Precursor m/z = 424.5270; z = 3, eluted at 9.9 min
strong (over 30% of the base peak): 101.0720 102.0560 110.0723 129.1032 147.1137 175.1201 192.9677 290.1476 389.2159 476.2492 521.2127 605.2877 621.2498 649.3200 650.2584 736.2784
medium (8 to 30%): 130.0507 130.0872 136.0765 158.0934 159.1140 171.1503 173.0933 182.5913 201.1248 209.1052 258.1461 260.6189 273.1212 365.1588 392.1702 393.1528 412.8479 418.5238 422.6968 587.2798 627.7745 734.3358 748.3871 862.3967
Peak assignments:
  101.0720 a1
  102.0560 imm E
  110.0723 imm H
  158.0934 a2
  175.1201 y1
  260.6189 b5-H2O^2
  273.1212 b3
  290.1476 y2
  389.2159 y3
  392.1702 b4-H2O
  393.1528 b4-NH3
  418.5238 p-H2O^3
  422.6968 y7-H2O^2
  476.2492 y4
  521.2127 b5-NH3
  587.2798 y5-H2O
  605.2877 y5
  650.2584 b6-NH3
  734.3358 y6
  862.3967 y7
ID: QGSHQEQ[Deamidated]SVDR
Est. probability: 98%
PTMs: deamidation on Q7; Calculated mass: 1270.5538 Da; Error: +4.2 ppm; Intensity explained: 58%; Protein match: Filaggrin (FLG, P20930); Residues: 2150-2160; Protein's organism: Homo sapiens; Order taken from the database: Q1-S3

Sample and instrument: Organism(s): Homo sapiens. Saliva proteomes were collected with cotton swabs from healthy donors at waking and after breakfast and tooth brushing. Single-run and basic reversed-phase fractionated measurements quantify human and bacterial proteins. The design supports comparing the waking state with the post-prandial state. Conditions of this sample: material: saliva; clinical group: healthy; fraction: 1. Proteolysis: trypsin. Fragmentation | HCD.